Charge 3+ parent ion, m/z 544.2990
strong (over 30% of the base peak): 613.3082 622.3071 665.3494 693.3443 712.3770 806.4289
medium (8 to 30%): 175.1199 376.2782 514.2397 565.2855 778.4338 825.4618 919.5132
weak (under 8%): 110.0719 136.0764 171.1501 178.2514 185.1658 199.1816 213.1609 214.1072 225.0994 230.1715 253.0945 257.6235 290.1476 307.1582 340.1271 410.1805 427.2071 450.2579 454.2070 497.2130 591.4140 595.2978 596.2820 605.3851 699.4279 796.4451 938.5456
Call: (tmt)-GYDGAILVVSHDR (prob. 99%)
Modifications: a TMT 6/10/11-plex tag on the N-terminus
Elemental formula: C69[13C]4H116N19[15N]O22
Calculated monoisotopic mass: 1629.8678 Da
Precursor mass error: +4.5 ppm
Share of listed intensity explained: 94%
Bonds covered: 11 of 12
Observed mass: 1629.875 Da
Annotation: 175.1199 [y(1)]; 290.1476 [y(2)]; 427.2071 [y(3)]; 214.1072 [y(3)(2+)]; 514.2397 [y(4)]; 257.6235 [y(4)(2+)]; 613.3082 [y(5)]; 307.1582 [y(5)(2+)]; 712.3770 [y(6)]; 825.4618 [y(7)]; 938.5456 [y(8)]; 450.2579 [b(2)]; 565.2855 [b(3)]; 622.3071 [b(4)]; 693.3443 [b(5)]; 806.4289 [b(6)]; 919.5132 [b(7)]; 410.1805 [y(3)-NH3]; 497.2130 [y(4)-NH3]; 595.2978 [y(5)-H2O]; 596.2820 [y(5)-NH3]; 665.3494 [a(5)]; 778.4338 [a(6)]; 185.1658 [int LV-CO]; 213.1609 [int LV]; 225.0994 [int SH]; 253.0945 [int HD]; 340.1271 [int SHD]; 110.0719 [Imm-H]; 136.0764 [Imm-Y]; 230.1715 [intact tag]

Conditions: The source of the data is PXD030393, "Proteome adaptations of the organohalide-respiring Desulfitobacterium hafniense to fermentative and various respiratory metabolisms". Organism(s): Desulfitobacterium hafniense DCB-2. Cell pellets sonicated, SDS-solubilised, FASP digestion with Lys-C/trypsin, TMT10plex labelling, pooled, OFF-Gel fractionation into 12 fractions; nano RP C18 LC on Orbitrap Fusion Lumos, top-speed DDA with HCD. Recorded for this sample: strain: DCB-2; material: cells; extract: OFF-Gel peptide fraction; fraction: 05. Protease used: trypsin. Recorded with HCD fragmentation (instrument: Orbitrap Fusion Lumos).